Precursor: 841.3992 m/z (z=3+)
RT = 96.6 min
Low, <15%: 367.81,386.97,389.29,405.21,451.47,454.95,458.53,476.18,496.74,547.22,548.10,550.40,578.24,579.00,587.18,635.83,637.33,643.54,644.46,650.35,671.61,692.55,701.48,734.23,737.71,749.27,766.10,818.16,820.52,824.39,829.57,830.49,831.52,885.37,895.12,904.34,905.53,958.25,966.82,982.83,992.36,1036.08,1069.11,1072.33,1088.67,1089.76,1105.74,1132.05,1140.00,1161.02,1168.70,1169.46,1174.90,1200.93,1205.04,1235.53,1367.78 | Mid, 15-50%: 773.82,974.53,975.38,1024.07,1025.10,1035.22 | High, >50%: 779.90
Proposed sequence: ADC[+57.0215]EVC[+57.0215]KEFLDRFYNSLLSR
Estimated probability: 0.99
Molecular formula: C109H168N30O35S2; Error: +1.1 ppm; Explained intensity: 21%; Neutral mass: 2521.176 Da
Explained peaks: y9^2 578.24, y10^2 635.83, y11^2 692.55, y12^2 766.10, y16^2 1024.07, y17^2 1088.67, y18^2 1168.70, y19^3 818.16, b4 476.18, b8 992.36, b15^2 or y15^2 974.53

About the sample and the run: Digestion of the proteins employed trypsin. Fragment masses are of low resolution, good to about 0.5 m/z.